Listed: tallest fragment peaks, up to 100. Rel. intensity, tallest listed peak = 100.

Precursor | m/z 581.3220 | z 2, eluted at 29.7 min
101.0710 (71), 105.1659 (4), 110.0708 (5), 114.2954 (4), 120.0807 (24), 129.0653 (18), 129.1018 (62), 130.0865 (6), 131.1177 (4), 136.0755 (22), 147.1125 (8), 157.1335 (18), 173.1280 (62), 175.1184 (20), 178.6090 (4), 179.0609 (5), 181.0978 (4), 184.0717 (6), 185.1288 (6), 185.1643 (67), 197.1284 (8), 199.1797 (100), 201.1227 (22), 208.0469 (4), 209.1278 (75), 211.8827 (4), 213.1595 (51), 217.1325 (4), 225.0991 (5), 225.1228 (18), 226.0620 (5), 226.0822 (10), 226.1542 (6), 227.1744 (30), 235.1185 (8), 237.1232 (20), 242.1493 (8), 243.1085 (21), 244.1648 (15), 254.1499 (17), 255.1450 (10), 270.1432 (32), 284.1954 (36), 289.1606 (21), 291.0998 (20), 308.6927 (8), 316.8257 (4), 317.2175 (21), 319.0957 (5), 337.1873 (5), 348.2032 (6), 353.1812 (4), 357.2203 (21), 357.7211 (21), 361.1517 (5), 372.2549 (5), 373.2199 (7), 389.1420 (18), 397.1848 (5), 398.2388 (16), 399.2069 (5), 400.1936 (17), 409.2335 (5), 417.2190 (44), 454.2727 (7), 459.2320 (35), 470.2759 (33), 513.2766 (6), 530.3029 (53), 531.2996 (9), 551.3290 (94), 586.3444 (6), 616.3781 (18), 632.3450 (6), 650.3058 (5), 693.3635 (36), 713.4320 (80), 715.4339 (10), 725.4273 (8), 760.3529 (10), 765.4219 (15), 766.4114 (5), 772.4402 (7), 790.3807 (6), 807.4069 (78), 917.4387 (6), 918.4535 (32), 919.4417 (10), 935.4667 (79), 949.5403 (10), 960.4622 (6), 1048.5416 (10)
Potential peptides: {"LLQNYLQNR": "99%"}
Molecular formula: C51H84N16O15
Mass error: -0.7 ppm
Intensity explained: 32%
Bond coverage: 8 of 8
Species: Homo sapiens
Identified fragments:
101.0710,imm. Q
136.0755,imm. Y
175.1184,y1
199.1797,a2
227.1744,b2
289.1606,y2
399.2069,y3-H2O
400.1936,y3-NH3
417.2190,y3
513.2766,y4-NH3
530.3029,y4
693.3635,y5
790.3807,y6-NH3
807.4069,y6
935.4667,y7
1048.5416,y8

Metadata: Source species: Homo sapiens. Recorded for this sample: run type: fraction series; strain: MHCC97H; material: cells; health: hepatocellular carcinoma; method: Q Exactive, data-dependent LC-MS/MS. Acquired with HCD fragmentation.